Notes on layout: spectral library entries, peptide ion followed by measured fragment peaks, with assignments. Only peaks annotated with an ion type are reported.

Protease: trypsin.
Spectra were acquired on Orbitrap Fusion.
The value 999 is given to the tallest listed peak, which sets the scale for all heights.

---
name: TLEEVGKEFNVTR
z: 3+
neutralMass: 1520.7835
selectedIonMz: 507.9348
mzs: [175.119,186.124,187.144,215.139,259.092,276.165,344.181,447.246,475.756,489.277,525.289,580.806,589.811,636.341,645.327,654.331,710.875,765.386,893.479,950.500,1049.565]
intensities: [76,94,999,236,127,54,43,62,205,82,350,174,190,211,473,800,95,323,69,262,67]
ann: ["y1","internal GK","a2","b2","internal EE","y2","b3","y7(2+)","y8(2+)","y4","y9(2+)","y10-18(2+)","y10(2+)","y5","y11-18(2+)","y11(2+)","y12(2+)","y6","y7","y8","y9"]
Est. probability: 0.99

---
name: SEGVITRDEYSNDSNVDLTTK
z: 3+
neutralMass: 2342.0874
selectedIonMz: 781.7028
mzs: [189.086,217.081,248.160,274.103,345.176,349.209,373.172,462.293,577.318,676.382,790.430,877.463,920.910,929.426,976.966,977.458,985.968,992.488,1035.504,1036.008,1055.504,1064.011,1106.529,1150.540,1193.564,1219.561,1237.562]
intensities: [420,535,153,451,371,192,262,227,239,192,210,406,74,376,135,209,999,246,63,107,312,891,171,201,135,55,90]
ann: ["a2","b2","y2","b3","a4","y3","b4","y4","y5","y6","y7","y8","y16-17(2+)","y16(2+)","y17-18(2+)","y17-17(2+)","y17(2+)","y9","y18(2+)","y18(2+) M+1","y19-17(2+)","y19(2+)","y10","b10","y11","b11-18","b11"]
Est. probability: 0.99

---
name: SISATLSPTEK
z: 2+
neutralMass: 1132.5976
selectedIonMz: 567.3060
mzs: [129.102,147.112,159.077,173.128,187.144,201.123,215.139,270.144,288.156,341.181,458.243,474.256,561.289,674.370,775.418,846.453,915.478,933.487]
intensities: [118,64,45,999,129,329,91,67,58,65,110,247,265,167,298,136,80,733]
ann: ["y1-18","y1","internal SA","a2","internal TL-28","b2","internal TL","b3-18","b3","b4-18","y9-18(2+)","y4","y5","y6","y7","y8","y9-18","y9"]
Est. probability: 0.99

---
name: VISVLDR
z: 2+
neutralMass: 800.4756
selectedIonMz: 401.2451
mzs: [175.119,185.165,187.108,213.160,386.203,403.230,502.299,589.329,702.412]
intensities: [370,678,57,135,53,76,76,999,75]
ann: ["y1","a2","internal SV","b2","y3-17","y3","y4","y5","y6"]
Est. probability: 0.99

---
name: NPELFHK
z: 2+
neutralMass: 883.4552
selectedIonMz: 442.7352
mzs: [110.071,129.102,130.086,147.112,184.108,195.076,199.107,212.102,227.102,266.161,284.171,285.134,324.119,328.181,340.184,341.145,376.708,385.713,398.218,431.240,434.222,526.312,544.323,624.312,655.355,673.365,770.416]
intensities: [92,88,62,116,79,148,88,90,119,91,143,87,73,71,72,55,253,999,68,136,151,48,227,141,114,202,176]
ann: ["imm. H","y1-18","y1-17","y1","a2","b2-17","internal PE-28","b2","internal PE","y2-18","y2","internal FH","b3-17","y5-18(2+)","internal PEL","b3","y6-18(2+)","y6(2+)","internal LFH","y3","prec-17(2+)","y4-18","y4","internal PELFH","y5-18","y5","y6"]
Est. probability: 0.99